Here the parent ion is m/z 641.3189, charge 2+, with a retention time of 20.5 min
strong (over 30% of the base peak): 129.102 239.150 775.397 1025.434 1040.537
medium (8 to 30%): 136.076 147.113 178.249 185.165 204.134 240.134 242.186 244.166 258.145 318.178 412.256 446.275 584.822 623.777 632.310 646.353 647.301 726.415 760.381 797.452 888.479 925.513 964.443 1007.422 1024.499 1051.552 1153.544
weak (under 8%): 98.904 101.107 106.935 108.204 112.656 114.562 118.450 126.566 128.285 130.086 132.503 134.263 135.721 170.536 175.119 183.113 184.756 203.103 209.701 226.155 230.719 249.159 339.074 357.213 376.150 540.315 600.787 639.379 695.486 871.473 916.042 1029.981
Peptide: KETYLEAENGK
Reliability: 0.99
Modified residues: none
Calculated mass: 1280.6248 Da
Mass error: -1.2 ppm
Cleavages seen: 7 of 10
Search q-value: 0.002
Observed mass: 1280.623 Da
Residues whose order the peaks leave open: T3-Y4, E6-E8
What each peak is: 101.107 [a1]; 129.102 [y1-H2O]; 130.086 [y1-NH3]; 136.076 [imm. Y]; 147.113 [y1]; 204.134 [y2]; 240.134 [b2-H2O]; 258.145 [b2]; 318.178 [y3]; 632.310 [parent-H2O^2]; 647.301 [y6]; 760.381 [y7]; 1024.499 [y9]; 1153.544 [y10]

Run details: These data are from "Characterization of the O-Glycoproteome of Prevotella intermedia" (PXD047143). The sample derives from Prevotella intermedia ATCC 25611 = DSM 20706. enzyme=trypsin. The data come from Orbitrap Fusion Lumos.